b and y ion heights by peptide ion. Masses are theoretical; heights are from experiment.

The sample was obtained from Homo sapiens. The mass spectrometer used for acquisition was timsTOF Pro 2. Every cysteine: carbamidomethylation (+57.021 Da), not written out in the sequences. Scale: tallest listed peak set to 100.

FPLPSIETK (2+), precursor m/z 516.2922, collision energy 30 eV
- 248.16   34 y2
- 377.20   44 y3
- 490.29   20 y4
- 577.32   46 y5
- 674.37   100 y6
- 784.42   26 b7
- 787.46   18 y7
- 884.51   18 y8

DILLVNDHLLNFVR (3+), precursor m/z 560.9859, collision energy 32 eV
- 535.30   68 y4
- 564.30   12 y9 2+
- 613.84   100 y10 2+
- 630.85   58 b11 2+
- 648.38   41 y5
- 670.38   51 y11 2+
- 726.92   57 y12 2+
- 761.47   11 y6
- 898.53   18 y7
- 1013.55   61 y8
- 1127.60   28 y9

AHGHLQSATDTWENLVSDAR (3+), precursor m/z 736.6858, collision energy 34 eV
- 448.22   86 y4
- 509.74   67 b10 2+
- 547.28   69 y5
- 560.26   86 b11 2+
- 644.33   63 b6
- 660.37   56 y6
- 731.36   67 b7
- 774.41   52 y7
- 903.44   100 y16 2+
- 903.44   32 b9
- 903.45   47 y8
- 1119.52   33 b11
- 1305.60   69 b12
- 1305.61   61 y11
- 1406.65   63 y12
- 1548.68   18 b14

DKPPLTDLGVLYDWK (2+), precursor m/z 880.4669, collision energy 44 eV
- 333.19   55 y2
- 448.22   4 y3
- 611.28   21 y4
- 724.37   30 y5
- 767.39   14 b7
- 823.43   43 y6
- 880.46   100 y7
- 880.48   28 b8
- 993.54   24 y8
- 1036.57   64 b10
- 1108.57   32 y9

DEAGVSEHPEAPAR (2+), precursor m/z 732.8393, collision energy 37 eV
- 373.14   45 b4
- 414.25   65 y4
- 472.20   51 b5
- 543.29   79 y5
- 640.34   69 y6
- 777.40   86 y7
- 825.34   67 b8
- 906.44   77 y8
- 993.47   100 y9
- 1092.54   43 y10
- 1149.56   42 y11